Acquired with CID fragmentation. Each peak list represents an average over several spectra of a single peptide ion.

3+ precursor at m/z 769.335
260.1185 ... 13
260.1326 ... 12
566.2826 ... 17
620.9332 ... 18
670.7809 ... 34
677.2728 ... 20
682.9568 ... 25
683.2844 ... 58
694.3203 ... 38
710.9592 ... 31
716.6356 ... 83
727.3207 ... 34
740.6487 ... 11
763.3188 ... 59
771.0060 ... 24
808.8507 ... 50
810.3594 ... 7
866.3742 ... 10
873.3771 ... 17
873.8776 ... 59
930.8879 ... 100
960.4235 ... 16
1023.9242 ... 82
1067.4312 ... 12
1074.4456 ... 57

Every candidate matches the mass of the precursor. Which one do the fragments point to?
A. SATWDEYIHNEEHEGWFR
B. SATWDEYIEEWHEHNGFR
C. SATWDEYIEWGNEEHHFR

Answer: A

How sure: confident
Fragment annotation:
m/z 694.3203: y5
m/z 960.4235: y7 +EH
m/z 670.7809: y10++ +HNE
m/z 727.3207: y11++ +I
m/z 808.8507: y12++ +Y
m/z 873.3771: y13++ +E
m/z 930.8879: y14++ +D
m/z 1023.9242: y15++ +W
m/z 682.9568: y15+++
m/z 1074.4456: y16++ +T
m/z 716.6356: y16+++
m/z 260.1185: b3 +SAT
m/z 763.3188: prec-H2O+++
m/z 683.2844: y15+++ M+1